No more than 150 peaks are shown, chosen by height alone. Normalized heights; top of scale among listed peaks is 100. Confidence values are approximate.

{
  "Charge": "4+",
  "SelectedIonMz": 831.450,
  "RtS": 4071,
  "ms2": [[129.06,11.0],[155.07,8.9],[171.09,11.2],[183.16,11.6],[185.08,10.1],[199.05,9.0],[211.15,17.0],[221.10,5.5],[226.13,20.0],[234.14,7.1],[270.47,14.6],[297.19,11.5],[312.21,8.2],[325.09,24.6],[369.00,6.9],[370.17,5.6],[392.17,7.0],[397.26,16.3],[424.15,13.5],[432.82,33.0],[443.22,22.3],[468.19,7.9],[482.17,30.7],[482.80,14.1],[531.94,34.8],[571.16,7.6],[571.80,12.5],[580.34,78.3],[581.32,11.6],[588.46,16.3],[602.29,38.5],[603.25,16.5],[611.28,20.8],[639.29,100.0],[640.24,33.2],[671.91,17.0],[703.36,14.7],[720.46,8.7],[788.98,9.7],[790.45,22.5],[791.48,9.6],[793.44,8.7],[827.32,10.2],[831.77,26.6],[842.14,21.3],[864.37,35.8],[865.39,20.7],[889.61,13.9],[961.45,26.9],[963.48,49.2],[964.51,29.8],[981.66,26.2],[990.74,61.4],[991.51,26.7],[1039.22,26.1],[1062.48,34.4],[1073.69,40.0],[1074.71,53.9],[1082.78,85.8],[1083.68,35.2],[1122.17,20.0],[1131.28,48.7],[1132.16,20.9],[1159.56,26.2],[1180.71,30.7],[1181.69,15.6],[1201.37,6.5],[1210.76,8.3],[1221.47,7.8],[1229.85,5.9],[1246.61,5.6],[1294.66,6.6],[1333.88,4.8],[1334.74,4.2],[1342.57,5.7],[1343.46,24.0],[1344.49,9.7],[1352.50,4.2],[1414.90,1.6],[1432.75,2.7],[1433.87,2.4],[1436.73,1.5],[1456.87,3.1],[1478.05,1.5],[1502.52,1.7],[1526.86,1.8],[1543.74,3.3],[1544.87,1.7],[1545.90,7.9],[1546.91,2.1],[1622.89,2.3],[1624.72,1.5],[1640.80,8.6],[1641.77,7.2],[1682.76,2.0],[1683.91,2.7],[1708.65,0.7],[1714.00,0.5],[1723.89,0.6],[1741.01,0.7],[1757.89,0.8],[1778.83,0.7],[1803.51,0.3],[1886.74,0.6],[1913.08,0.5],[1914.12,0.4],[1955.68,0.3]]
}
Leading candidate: RASAGPVPGAVVIAEGLHPSLPSPTGNSTPLGTSK (confidence 0.99)
Calculated mass: 3321.7681 Da
Share of listed intensity explained: 74%
Bonds covered: 22 of 34
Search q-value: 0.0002
Protein match: TBC1 domain family member 10B (Tbc1d10b, Q8BHL3)
Measured neutral mass: 3321.771 Da
Order not fixed by the main ion series: R1-G5, V12-I13, A14-G16, P22-S23, G26-N27, P30-L31, G32-T33, S34-K35
Identified fragments: 129.06 = a(1) or y(1)-H2O, 211.15 = b(2)-NH3, 234.14 = y(2), 270.47 = b(6)(2+), 297.19 = b(3)-H2O, 392.17 = y(4), 397.26 = b(9)(2+), 432.82 = b(10)(2+), 443.22 = b(5), 482.17 = b(11)(2+), 531.94 = b(12)(2+) or y(11)(2+), 580.34 = y(12)(2+), 588.46 = b(13)(2+), 602.29 = y(6), 603.25 = y(6) M+1, 611.28 = a(7), 639.29 = b(7), 640.24 = b(7) M+1, 703.36 = y(7), 790.45 = y(8), 791.48 = y(8) M+1, 793.44 = b(9), 842.14 = b(18)(2+), 864.37 = b(10), 865.39 = b(10) M+1, 889.61 = y(18)(2+), 961.45 = y(10), 963.48 = b(11), 964.51 = b(11) M+1, 981.66 = b(21)-H2O(2+), 990.74 = b(21)(2+), 1039.22 = b(22)(2+) or y(21)(2+), 1062.48 = y(11), 1073.69 = b(23)-H2O(2+), 1074.71 = y(22)(2+), 1082.78 = b(23)(2+), 1122.17 = b(24)-H2O(2+) or y(23)-H2O(2+), 1131.28 = y(23)(2+) or b(24)(2+), 1159.56 = y(12), 1180.71 = y(24)(2+), 1294.66 = y(27)(2+), 1333.88 = y(28)-H2O(2+), 1342.57 = y(28)(2+), 1432.75 = b(16), 1433.87 = b(16) M+1, 1456.87 = y(15), 1543.74 = y(16), 1544.87 = y(16) M+1, 1545.90 = b(17), 1546.91 = b(17) M+1, 1622.89 = y(17)-H2O, 1640.80 = y(17), 1641.77 = y(17) M+1, 1682.76 = b(18)

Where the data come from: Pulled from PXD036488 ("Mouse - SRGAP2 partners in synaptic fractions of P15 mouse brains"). The specimen is from Mus musculus. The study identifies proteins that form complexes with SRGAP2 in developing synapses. Sample details: strain: Swiss; material: brain synaptic membrane fraction; time: postnatal day 15; extract: co-immunoprecipitation, on-bead tryptic digest. The proteins underwent trypsin digestion. Mass spectrometer: Orbitrap Fusion. Fragmentation method: HCD. Fragment masses are of low resolution, good to about 0.5 m/z.